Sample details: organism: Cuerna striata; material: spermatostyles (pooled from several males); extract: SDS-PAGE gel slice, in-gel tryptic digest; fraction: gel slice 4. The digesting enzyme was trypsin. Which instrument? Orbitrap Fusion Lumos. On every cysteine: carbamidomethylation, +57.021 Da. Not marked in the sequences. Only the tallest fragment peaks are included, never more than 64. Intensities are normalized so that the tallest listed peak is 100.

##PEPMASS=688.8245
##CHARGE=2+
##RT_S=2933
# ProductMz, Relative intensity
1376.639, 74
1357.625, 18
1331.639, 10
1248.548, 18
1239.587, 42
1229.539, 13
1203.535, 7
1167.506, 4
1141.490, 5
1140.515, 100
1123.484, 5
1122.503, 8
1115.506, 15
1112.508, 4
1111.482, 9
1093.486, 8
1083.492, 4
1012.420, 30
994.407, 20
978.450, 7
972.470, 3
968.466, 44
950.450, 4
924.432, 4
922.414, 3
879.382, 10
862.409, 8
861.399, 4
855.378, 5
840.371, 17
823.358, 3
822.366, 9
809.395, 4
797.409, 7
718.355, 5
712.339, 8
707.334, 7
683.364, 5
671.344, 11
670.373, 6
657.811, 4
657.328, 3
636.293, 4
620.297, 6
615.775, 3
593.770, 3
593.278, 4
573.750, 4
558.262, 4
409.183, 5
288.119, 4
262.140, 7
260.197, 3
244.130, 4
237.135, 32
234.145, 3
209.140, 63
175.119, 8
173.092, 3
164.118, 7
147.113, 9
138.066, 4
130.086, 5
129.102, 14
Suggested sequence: HVGDLGNITADDK with a sodium ion in place of a proton (+21.982 Da) (unlocalised)
Posterior probability: 0.90
Neutral mass: 1375.634 Da
Fragment assignments: 147.11: y1 +K, 262.14: y2 +D, 855.38: y8, 968.47: y9 +L, 1083.49: y10 +D, 1140.52: y11 +G, 1239.59: y12 +V, 620.30: y12(2+), 237.14: b2 +HV, 409.18: b4 +GD, 1115.51: b11, 558.26: b11(2+), 615.78: b12(2+) +D, 129.10: y1-18, 130.09: y1-17, 244.13: y2-18, 950.45: y9-18, 1122.50: y11-18, 1123.48: y11-17, 209.14: a2, 1376.64: prec, 173.09: int TA